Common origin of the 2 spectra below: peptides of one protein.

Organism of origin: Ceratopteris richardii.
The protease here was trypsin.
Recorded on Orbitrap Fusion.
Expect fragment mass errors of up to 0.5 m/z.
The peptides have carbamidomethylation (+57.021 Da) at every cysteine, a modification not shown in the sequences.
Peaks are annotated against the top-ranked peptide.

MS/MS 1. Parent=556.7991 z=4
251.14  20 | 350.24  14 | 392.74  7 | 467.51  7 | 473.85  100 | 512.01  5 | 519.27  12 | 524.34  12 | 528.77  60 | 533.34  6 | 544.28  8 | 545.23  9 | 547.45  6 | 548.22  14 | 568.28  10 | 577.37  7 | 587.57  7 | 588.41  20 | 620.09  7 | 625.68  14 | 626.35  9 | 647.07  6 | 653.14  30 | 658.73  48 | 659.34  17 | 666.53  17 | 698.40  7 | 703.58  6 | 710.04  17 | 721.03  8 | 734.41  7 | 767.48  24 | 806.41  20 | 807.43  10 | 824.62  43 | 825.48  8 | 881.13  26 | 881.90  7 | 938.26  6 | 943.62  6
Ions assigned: y5 = 698.40; y9++ = 588.41; y9+++ = 392.74; y11++ = 666.53; y12++ = 710.04; y12+++ = 473.85; y13++ = 767.48; y13+++ = 512.01; y14++ = 824.62; y15++ = 881.13; y16++ = 938.26; y16+++ = 625.68; y17+++ = 658.73; b2 = 251.14; b3 = 350.24; b5 = 577.37; b7 = 806.41
Possible peptides:
- IHVNINDSGVHQLVSHWLR: 99%

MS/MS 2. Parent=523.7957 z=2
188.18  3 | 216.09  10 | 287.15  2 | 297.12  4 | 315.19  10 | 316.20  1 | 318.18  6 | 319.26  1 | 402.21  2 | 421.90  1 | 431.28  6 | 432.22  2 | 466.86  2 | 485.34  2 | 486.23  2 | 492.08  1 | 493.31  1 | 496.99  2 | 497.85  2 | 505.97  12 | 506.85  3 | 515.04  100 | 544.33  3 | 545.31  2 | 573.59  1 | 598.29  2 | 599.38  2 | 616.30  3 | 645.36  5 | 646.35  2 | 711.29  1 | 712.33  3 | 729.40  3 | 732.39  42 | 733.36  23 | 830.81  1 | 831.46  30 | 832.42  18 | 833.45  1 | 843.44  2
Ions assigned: y3 = 318.18; y4 = 431.28; y5 = 544.33; y6 = 645.36; y7 = 732.39; y8 = 831.46; b2 = 216.09; b3 = 315.19; b4 = 402.21; b6 = 616.30; b7 = 729.40; b8 = 843.44; b3-H2O = 297.12; b5-H2O = 485.34; b6-H2O = 598.29; b7-NH3 = 712.33; a2 = 188.18; a3 = 287.15; p-H2O++ = 515.04; y4 isotope = 432.22; y6 isotope = 646.35; y7 isotope = 733.36; y8 isotope = 832.42
Possible peptides:
- NTVSTLLNGK: 99%

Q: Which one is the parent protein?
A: Lipoxygenase (KP509_04G085100, A0A8T2UYV8).

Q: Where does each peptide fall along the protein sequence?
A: NTVSTLLNGK (85-94), IHVNINDSGVHQLVSHWLR (589-607).

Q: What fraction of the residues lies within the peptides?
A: Sequence coverage: 29/944 residues, 3%.